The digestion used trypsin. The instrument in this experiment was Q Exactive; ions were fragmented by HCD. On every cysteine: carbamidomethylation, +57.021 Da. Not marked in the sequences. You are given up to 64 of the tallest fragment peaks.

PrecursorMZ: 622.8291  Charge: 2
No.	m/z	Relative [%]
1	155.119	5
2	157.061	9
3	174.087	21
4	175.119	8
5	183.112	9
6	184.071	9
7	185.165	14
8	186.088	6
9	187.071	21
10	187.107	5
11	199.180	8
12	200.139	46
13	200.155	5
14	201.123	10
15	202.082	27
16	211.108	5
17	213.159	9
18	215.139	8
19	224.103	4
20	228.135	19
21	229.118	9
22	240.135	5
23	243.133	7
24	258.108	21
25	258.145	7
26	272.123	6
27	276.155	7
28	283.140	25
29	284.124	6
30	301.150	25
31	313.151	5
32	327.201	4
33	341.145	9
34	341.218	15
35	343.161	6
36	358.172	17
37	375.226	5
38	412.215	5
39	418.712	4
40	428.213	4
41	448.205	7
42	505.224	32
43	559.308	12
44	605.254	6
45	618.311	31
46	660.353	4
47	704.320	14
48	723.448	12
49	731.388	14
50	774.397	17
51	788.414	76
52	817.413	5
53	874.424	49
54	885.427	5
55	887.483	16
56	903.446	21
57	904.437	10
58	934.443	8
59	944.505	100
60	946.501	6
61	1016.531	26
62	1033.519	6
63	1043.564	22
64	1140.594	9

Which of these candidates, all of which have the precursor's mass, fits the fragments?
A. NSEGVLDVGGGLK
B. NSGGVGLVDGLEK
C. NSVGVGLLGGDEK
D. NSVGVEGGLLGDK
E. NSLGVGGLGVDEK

Candidate C, NSVGVGLLGGDEK.

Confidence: 99%
Fragment assignments: y2+ (276.16); y4+ (448.21); y5+ (505.22); y6+ (618.31); y7+ (731.39); y8+ (788.41); y9+ (887.48); y10+ (944.51); y11+ (1043.56); b2+ (202.08); b3+ (301.15); b4+ (358.17); y2-H2O+ (258.15); b2-H2O+ (184.07); b3-H2O+ (283.14); b3-NH3+ (284.12); b4-NH3+ (341.15); a2+ (174.09); internal SV (187.11); internal LGG (228.14); internal GVGL (327.20); internal GLLG (341.22); internal LGGD (343.16)